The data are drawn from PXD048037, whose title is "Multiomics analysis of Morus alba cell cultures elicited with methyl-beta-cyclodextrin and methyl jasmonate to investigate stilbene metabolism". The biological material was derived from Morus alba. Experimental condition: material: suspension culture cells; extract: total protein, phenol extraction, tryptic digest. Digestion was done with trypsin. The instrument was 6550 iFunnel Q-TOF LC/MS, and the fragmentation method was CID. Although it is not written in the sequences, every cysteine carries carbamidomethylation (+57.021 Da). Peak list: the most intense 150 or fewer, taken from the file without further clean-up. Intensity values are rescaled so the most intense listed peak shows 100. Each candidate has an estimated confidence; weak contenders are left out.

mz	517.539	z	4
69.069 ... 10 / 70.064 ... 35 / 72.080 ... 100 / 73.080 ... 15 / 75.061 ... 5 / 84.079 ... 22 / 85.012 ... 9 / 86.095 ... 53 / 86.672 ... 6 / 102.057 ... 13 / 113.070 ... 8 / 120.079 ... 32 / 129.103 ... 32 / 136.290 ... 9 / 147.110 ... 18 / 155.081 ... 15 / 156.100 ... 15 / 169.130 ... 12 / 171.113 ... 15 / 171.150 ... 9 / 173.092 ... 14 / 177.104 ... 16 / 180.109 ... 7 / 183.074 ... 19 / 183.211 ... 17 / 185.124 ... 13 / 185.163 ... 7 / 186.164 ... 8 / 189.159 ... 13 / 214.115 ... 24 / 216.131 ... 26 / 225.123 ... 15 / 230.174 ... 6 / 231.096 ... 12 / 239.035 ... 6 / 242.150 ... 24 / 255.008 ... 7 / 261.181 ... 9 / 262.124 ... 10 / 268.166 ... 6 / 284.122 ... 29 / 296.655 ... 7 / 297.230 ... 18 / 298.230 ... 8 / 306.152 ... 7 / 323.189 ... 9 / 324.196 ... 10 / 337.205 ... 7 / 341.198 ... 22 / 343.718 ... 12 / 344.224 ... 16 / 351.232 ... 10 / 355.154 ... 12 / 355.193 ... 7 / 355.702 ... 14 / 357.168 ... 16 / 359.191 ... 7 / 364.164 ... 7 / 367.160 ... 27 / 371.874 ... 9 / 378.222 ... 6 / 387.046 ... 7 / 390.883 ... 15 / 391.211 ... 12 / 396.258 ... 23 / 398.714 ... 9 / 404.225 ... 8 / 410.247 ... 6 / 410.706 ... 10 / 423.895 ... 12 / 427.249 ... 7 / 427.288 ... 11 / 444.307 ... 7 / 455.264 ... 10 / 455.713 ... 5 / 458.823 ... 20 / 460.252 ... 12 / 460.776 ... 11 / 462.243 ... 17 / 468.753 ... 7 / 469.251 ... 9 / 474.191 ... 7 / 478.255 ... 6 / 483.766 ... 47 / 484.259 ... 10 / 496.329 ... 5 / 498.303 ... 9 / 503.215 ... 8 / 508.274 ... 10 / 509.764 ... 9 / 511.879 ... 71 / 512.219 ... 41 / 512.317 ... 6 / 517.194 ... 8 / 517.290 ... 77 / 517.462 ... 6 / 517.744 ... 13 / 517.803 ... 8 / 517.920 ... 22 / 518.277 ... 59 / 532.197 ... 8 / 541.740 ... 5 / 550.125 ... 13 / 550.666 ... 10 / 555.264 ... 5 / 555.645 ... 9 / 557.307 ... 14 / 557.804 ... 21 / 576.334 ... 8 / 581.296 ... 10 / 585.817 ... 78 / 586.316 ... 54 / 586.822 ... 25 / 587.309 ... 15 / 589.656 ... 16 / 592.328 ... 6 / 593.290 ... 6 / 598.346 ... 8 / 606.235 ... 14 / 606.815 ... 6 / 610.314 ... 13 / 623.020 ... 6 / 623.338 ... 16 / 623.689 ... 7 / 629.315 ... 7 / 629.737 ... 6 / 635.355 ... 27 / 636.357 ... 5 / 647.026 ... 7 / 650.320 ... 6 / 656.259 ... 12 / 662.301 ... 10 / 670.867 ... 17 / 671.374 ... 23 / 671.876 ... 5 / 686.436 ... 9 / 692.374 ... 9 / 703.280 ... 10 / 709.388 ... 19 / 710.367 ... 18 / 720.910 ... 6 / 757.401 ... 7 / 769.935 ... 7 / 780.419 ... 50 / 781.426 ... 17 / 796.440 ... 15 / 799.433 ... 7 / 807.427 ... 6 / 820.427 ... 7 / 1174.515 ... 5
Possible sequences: {"EATTKPVAVGFGISKPEHAK": "very strong"}
Calculated monoisotopic mass: 2066.1160 Da | Intensity explained: 41% | Backbone bonds with an ion: 12 of 19 | Protein: Indole-3-glycerol phosphate lyase (L484_012558, W9QCL1) | Position in protein: 275-294 | Measured neutral mass: 2066.127 Da
Explained peaks: immonium P at 70.064; immonium V at 72.080; immonium L/I at 86.095; a1 at 102.057; immonium F at 120.079; y1-H2O at 129.103; internal VA at 171.113; a2 at 173.092; b2-H2O at 183.074; internal PVA at 268.166; b3-H2O at 284.122; b6-NH3^2+ at 306.152; b7-H2O^2+ at 355.193; internal PEH at 364.164; y10^3+ at 371.874; y11^3+ at 390.883; b8-NH3^2+ at 391.211; internal KPVA at 396.258; y7^2+ at 398.714; y12^3+ at 423.895; y8^2+ at 455.264; b10-H2O^2+ at 468.753; b10-NH3^2+ at 469.251; y9^2+ at 483.766; y4 at 484.259; y16^3+ at 555.645; y10^2+ at 557.307; y5 at 581.296; y11^2+ at 585.817; y11^2+ iso1 at 586.316; y11^2+ iso2 at 586.822; b6-H2O at 610.314; y18^3+ at 623.020; y12^2+ at 635.355; y13^2+ at 670.867; y13^2+ iso1 at 671.374; y13^2+ iso2 at 671.876; y6-NH3 at 692.374; y6 at 709.388; b7-NH3 at 710.367; b8-H2O at 780.419; b8-H2O iso1 at 781.426; y7 at 796.440